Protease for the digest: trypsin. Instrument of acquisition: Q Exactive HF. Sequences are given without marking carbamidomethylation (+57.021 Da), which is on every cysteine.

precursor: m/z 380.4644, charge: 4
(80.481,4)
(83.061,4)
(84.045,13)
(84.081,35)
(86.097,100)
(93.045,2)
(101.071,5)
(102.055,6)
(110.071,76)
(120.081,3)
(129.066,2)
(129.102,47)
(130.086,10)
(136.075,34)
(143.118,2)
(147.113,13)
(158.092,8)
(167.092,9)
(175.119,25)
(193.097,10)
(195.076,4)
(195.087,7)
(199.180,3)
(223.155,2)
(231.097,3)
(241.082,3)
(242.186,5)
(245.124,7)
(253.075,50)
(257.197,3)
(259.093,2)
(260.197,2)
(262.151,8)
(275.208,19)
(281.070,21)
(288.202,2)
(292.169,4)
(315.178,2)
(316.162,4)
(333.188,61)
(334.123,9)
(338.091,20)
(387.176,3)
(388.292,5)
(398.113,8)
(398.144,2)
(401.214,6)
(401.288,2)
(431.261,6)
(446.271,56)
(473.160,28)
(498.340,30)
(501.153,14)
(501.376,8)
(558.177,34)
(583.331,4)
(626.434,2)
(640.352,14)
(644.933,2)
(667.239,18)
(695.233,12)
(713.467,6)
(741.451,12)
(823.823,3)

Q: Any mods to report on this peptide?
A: Negative.

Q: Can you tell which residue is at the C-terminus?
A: R, arginine.

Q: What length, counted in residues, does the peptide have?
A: The peptide has 14 residues.

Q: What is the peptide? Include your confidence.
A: KQSGYGGQSKPILR - 99%

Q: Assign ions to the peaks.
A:
- 175.119: y(1)
- 288.202: y(2)
- 401.288: y(3)
- 498.340: y(4)
- 626.434: y(5)
- 713.467: y(6)
- 401.214: b(4)
- 158.092: y(1)-NH3
- 120.081: b(2)-H2O++
- 84.045: imm Q-NH3
- 84.081: imm K-NH3
- 86.097: imm L/I
- 101.071: imm Q
- 136.075: imm Y

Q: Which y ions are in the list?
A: y1, y2, y3, y4, y5 and y6.

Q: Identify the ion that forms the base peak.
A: m/z 86.097: imm L/I, the immonium ion of leucine or isoleucine.

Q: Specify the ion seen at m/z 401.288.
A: For m/z 401.288, the assignment is y(3): the last 3 residues (ILR), charge 1+.

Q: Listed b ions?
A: b4.